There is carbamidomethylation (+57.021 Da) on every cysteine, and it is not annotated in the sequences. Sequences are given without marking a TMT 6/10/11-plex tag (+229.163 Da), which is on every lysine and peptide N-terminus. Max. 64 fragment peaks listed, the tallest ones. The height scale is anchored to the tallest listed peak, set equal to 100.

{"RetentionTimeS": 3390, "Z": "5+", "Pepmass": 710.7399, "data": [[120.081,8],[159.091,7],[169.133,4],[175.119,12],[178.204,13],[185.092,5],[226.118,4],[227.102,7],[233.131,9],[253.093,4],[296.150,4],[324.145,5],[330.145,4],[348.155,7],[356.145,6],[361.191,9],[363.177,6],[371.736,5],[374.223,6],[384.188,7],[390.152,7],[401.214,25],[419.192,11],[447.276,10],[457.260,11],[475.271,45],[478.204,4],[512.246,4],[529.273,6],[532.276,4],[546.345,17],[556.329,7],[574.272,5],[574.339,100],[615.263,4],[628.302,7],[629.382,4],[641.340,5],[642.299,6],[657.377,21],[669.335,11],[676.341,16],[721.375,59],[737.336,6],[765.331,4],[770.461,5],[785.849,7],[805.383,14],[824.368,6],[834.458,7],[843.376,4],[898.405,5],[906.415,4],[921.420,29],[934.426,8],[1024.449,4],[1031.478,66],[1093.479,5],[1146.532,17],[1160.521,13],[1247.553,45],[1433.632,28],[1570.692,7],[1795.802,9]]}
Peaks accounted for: 175.12 y1 +R; 401.21 y3 +PE; 529.27 y4 +Q; 676.34 y5 +F; 805.38 y6 +E; 934.43 y7 +E; 1031.48 y8 +P; 1160.52 y9 +E; 1247.55 y10 +S; 1433.63 y11 +W; 1570.69 y12 +H; 785.85 y12++; 1795.80 y14 +PQ; 898.41 y14++; 1024.45 y16++ +HD; 374.22 b2 +GS; 475.27 b3 +T; 574.34 b4 +V; 721.38 b5 +M[Oxidation]; 834.46 b6 +I; 384.19 y3-NH3; 512.25 y4-NH3; 457.26 b3-H2O; 556.33 b4-H2O; 657.38 b5-CH4SO; 770.46 b6-CH4SO; 447.28 a3; 546.35 a4; 185.09 int PS; 226.12 int PQ; 227.10 int EP; 253.09 int HD; 296.15 int HW-CO; 324.15 int HW; 330.15 int PSY-H2O; 348.16 int PSY; 356.15 int EPE; 363.18 int PQH; 390.15 int HHD; 419.19 int PSYA; 478.20 int HDPQ; 532.28 int PSYAL; 669.34 int PSYALH; 765.33 int PQHWSE; 120.08 imm. F; 159.09 imm. W
Putative IDs: {"GSTVM[Oxidation]IPSYALHHDPQHWSEPEEFQPER": 0.99}
Mods: oxidation on M5
Calculated monoisotopic mass: 3548.6622 Da
Error: +0.3 ppm
Share of listed intensity explained: 83%
Backbone bonds with an ion: 18 of 27
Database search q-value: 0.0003
Source protein: Cytochrome P450 3A11 (Cyp3a11, Q64459)
Protein positions: 392-419
Species: Mus musculus
Neutral mass: 3548.663 Da
Residues the ladder does not order: G1-S2, P7-H12, H13-D14, P15-Q16, P26-E27

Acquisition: The sample analysed here came from Mus musculus. The sample: run type: fraction series; material: liver; genotype: Hlcs floxed; time: 24 h fasted; tmt mix: eGFP-injected control and iCre-injected Hlcs liver knockout; fraction: 15. The protease here was trypsin. Instrument used: Orbitrap Fusion Lumos. Fragmentation used: HCD.